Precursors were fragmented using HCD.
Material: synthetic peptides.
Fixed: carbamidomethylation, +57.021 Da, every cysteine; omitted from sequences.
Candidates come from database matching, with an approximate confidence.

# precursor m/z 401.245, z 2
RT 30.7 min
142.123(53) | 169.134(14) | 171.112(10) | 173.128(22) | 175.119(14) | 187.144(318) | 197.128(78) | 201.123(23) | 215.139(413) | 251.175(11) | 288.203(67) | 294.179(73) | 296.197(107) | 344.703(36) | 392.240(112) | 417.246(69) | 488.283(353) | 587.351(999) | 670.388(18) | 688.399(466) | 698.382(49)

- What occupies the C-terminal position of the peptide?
  R = arginine.

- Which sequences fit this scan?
  ITVAELR
Confidence: high

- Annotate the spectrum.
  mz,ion
175.119,y1
288.203,y2
417.246,y3
488.283,y4
587.351,y5
294.179,y5++
688.399,y6
344.703,y6++
215.139,b2
670.388,y6-H2O
197.128,b2-H2O
296.197,b3-H2O
187.144,a2
392.240,precursor-H2O++
171.112,internal VA
173.128,internal TV-CO
201.123,internal TV